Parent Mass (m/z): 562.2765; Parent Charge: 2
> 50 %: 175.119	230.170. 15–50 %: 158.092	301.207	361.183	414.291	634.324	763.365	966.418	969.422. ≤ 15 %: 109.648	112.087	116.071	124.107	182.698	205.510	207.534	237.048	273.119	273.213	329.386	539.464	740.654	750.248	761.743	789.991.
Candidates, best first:
* (+229.16)-ALC(+45.99)AEADR	98%
Modified residues: a TMT 6/10/11-plex tag on the N-terminus and methylthio (MMTS) blocking on C3; Chemical formula: C42[13C]4H79N12[15N]O15S2; Monoisotopic mass: 1122.5365 Da; Error: +1.8 ppm; Bonds covered: 5 of 7; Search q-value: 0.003; Protein: Spectrin alpha chain, non-erythrocytic 1 (SPTAN1, G1T346); Protein positions: 356-363; Taxon: Oryctolagus cuniculus; Observed mass: 1122.538 Da
Assignments: y1 (175.119), intact tag (230.170), b2 (414.291), y1-NH3 (158.092), b1 (301.207), b5 (763.365), y3 (361.183), b4 (634.324), y2-NH3 (273.119), Imm-R-NH3 (112.087), a1 (273.213)

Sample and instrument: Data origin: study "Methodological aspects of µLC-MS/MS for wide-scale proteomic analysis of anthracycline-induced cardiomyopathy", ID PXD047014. Sample origin: Oryctolagus cuniculus. The study tests whether microflow LC-MS/MS can replace nanoflow LC-MS/MS for deep TMT-based proteomics, applied to rabbit left ventricular myocardium from severe daunorubicin-induced cardiomyopathy. Three daunorubicin-treated and three saline control rabbits were TMT-labelled, pooled, and analysed after 1D or 2D (high-pH fractionation) separation. The sample: strain: New Zealand White; material: left ventricular myocardium; tmt channels: daunorubicin-treated and saline control, 3 animals each. Cleaved with trypsin. Instrument used: Q Exactive. Fragmentation used: HCD.